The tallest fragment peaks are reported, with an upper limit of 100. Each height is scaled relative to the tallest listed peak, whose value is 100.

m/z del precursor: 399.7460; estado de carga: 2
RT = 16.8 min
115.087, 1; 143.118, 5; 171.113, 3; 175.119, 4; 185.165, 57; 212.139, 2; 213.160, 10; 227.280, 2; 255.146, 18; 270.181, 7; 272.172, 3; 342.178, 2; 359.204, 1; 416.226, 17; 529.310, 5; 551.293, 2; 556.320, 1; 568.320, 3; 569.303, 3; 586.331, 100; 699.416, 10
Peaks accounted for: {"y6": 586.331, "a2": 185.165, "y2-NH3": 255.146, "y4": 416.226, "y7": 699.416, "b2": 213.160, "b3": 270.181, "y5": 529.310, "int. IG-CO": 143.118, "y1": 175.119, "y6-NH3": 569.303, "y2": 272.172, "int. IG": 171.113, "y6-H2O": 568.320, "y3-NH3": 342.178, "y3": 359.204}
Peptide candidates:
- VIGIGSPR	near certain, 99%
Modifications: none
Chemical formula: C35H63N11O10
Error: +1.9 ppm
Explained intensity: 97%
Bonds covered: 7 of 7
Residues the ladder does not order: none

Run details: The enzyme used for digestion was trypsin. Tandem mass spectra were obtained by HCD.